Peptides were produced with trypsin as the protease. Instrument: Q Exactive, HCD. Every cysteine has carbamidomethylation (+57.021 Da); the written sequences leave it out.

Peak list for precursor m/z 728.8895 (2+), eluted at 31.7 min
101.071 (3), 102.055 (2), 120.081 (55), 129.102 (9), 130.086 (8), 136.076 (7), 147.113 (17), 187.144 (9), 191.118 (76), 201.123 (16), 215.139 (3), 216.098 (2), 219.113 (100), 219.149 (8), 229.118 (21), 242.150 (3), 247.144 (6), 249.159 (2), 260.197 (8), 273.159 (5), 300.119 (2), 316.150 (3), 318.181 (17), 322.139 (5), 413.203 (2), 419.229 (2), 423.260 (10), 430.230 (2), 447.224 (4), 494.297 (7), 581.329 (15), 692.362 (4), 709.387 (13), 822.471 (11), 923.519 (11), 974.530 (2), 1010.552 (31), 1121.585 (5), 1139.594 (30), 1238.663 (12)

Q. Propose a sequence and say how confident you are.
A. AFVESTLQSAYIK [99%]

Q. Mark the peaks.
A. y1 at 147.113; y2 at 260.197; y3 at 423.260; y4 at 494.297; y5 at 581.329; y6 at 709.387; y7 at 822.471; y8 at 923.519; y9 at 1010.552; y10 at 1139.594; y11 at 1238.663; b2 at 219.113; b3 at 318.181; b4 at 447.224; y1-H2O at 129.102; y1-NH3 at 130.086; y6-NH3 at 692.362; y10-H2O at 1121.585; a2 at 191.118; a4 at 419.229; int TL-CO at 187.144; int VE-CO at 201.123; int TL at 215.139; int QS at 216.098; int FV-CO at 219.149; int VE at 229.118; int LQ at 242.150; int FV at 247.144; int VES at 316.150; int SAY at 322.139; int STLQ at 430.230; immonium Q at 101.071; immonium E at 102.055; immonium F at 120.081; immonium Y at 136.076

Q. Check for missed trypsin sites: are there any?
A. No missed sites.

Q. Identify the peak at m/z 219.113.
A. It is b2 at m/z 219.113: the first 2 residues (AF), charge 1+.

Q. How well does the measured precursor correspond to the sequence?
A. Referenced to the computed m/z of 728.8877, the error is +2.4 ppm.